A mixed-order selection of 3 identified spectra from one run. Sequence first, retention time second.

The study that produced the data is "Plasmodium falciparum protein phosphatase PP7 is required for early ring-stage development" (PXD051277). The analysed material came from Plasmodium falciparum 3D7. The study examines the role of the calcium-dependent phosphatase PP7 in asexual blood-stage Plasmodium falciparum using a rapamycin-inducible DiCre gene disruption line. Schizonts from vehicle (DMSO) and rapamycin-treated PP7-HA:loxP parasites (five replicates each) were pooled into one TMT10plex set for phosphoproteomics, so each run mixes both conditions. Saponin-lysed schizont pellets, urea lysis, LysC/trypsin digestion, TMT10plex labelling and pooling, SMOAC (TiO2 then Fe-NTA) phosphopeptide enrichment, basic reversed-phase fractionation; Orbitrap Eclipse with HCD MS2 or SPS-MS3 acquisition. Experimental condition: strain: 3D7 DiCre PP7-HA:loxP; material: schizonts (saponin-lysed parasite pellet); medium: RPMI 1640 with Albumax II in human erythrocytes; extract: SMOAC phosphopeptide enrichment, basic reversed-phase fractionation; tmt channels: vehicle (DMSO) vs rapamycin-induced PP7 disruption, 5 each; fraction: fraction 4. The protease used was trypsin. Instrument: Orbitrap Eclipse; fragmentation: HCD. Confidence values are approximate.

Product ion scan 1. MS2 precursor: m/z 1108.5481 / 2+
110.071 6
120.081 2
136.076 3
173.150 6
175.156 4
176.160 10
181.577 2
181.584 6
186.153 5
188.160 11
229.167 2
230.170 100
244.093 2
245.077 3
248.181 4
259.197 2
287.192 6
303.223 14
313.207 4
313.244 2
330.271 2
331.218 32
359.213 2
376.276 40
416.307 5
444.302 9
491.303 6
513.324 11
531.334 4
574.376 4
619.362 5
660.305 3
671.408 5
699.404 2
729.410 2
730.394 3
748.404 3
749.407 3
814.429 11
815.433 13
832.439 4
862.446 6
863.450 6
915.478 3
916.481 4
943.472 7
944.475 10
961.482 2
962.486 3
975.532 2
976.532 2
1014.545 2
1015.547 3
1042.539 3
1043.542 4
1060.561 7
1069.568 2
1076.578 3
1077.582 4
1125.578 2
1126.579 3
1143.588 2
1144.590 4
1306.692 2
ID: [TMT6plex]-TISWDEVT[Phospho]INEQDK[TMT6plex]
Confidence: 0.85
Also possible: [TMT6plex]-TIS[Phospho]WDEVTINEQDK[TMT6plex] - 0.15
The peaks do not settle the modification site.
Fragment ions, taking the likeliest candidate: 230.170 -> whole tag; 303.223 -> a1; 331.218 -> b1; 376.276 -> y1; 416.307 -> a2; 444.302 -> b2; 491.303 -> y2; 513.324 -> b3-H2O; 531.334 -> b3; 619.362 -> y3; 699.404 -> b4-H2O; 730.394 -> y4-H2O; 748.404 -> y4; 814.429 -> b5-H2O; 832.439 -> b5; 862.446 -> y5; 863.450 -> y5 isotope; 943.472 -> b6-H2O; 961.482 -> b6; 975.532 -> y6; 1042.539 -> b7-H2O; 1060.561 -> b7; 1143.588 -> b8-H3PO4
Recorded at 112.3 min

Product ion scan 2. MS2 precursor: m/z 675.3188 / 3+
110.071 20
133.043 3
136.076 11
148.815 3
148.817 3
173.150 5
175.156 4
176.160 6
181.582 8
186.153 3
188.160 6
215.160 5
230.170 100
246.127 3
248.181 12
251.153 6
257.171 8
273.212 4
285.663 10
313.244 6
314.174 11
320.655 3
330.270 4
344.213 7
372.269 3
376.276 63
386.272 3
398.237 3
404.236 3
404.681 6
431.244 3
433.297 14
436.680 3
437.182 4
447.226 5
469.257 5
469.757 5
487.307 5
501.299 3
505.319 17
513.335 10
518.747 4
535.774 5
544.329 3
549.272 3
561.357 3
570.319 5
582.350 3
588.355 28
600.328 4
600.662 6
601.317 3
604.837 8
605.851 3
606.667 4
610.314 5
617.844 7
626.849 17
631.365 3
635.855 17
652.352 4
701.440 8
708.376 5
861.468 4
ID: [TMT6plex]-RDS[Phospho]GM[Oxidation]INC[Carbamidomethyl]LM[Oxidation]EK[TMT6plex]
Confidence: 0.99
Fragment ions: 133.043 -> Imm-C(cam); 230.170 -> whole tag; 251.153 -> b2++; 285.663 -> b3-H3PO4++; 314.174 -> b4-H3PO4++; 376.276 -> y1; 386.272 -> b1; 436.680 -> b5++; 487.307 -> y2-H2O; 501.299 -> b2; 505.319 -> y2; 570.319 -> b3-H3PO4; 588.355 -> y3-CH4SO; 652.352 -> y3; 701.440 -> y4-CH4SO; 861.468 -> y5-CH4SO
Recorded at 49.6 min

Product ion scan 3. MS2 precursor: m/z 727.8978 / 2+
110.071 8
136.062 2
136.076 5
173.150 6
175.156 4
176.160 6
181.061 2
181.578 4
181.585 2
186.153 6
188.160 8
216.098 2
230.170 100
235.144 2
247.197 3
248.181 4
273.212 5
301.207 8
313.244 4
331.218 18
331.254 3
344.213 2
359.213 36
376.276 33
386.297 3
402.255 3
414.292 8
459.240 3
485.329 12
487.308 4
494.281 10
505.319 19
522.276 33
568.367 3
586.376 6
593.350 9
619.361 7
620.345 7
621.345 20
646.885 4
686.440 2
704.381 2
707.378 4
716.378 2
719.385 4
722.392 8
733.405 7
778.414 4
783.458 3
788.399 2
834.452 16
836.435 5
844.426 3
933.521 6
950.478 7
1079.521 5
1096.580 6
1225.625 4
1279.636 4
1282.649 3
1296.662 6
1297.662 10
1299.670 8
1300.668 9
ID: [TMT6plex]-EYVTNNEK[TMT6plex]
Confidence: 0.99
Fragment ions: 136.076 -> Imm-Y; 216.098 -> internal TN; 230.170 -> whole tag; 331.218 -> a1; 359.213 -> b1; 376.276 -> y1; 487.308 -> y2-H2O; 494.281 -> a2; 505.319 -> y2; 522.276 -> b2; 593.350 -> a3; 619.361 -> y3; 621.345 -> b3; 704.381 -> b4-H2O; 716.378 -> y4-NH3; 719.385 -> parent-NH3++; 722.392 -> b4; 733.405 -> y4; 834.452 -> y5; 836.435 -> b5; 933.521 -> y6; 950.478 -> b6; 1079.521 -> b7; 1096.580 -> y7
Recorded at 36.2 min